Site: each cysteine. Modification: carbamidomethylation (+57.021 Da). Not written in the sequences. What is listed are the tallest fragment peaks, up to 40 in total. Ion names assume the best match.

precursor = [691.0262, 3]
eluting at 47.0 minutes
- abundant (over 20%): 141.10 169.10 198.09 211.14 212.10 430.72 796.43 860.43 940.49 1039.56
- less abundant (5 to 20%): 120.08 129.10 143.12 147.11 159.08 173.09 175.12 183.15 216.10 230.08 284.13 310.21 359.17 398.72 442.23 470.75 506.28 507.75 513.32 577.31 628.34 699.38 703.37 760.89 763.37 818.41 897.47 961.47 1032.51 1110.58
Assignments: 175.12 (y_1) | 506.28 (y_4) | 577.31 (y_5) | 763.37 (y_7) | 860.43 (y_8) | 430.72 (y_8(2+)) | 961.47 (y_9) | 1032.51 (y_10) | 211.14 (b_2) | 310.21 (b_3) | 940.49 (b_10) | 1039.56 (b_11) | 1110.58 (b_12) | 513.32 (y_5-64) | 628.34 (y_6-64) | 699.38 (y_7-64) | 796.43 (y_8-64) | 398.72 (y_8-64(2+)) | 897.47 (y_9-64) | 507.75 (y_10-18(2+)) | 183.15 (a_2) | 141.10 (internal PA-28) | 159.08 (internal SA) | 169.10 (internal PA) | 173.09 (internal AT) | 198.09 (internal SAG-18) | 212.10 (internal PN) | 216.10 (internal SAG) | 284.13 (internal PAD) | 359.17 (internal PNF) | 120.08 (immonium F)
Leading candidate: LPVPNFSAGGVATPADAALM[Oxidation]R
Certainty: 99%
Could also be: none
Modified residues: oxidation on M20; Chemical formula: C91H147N25O28S; Theoretical neutral mass: 2070.0568 Da; Precursor error: -0.0 ppm; Matched intensity: 86%; Cleavages seen: 10 of 20; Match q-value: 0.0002; Order not fixed by the main ion series: L1-P2, P4-G10, A15-D16, A18-M20

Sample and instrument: Proteolysis: trypsin. Instrument: Q Exactive HF, HCD.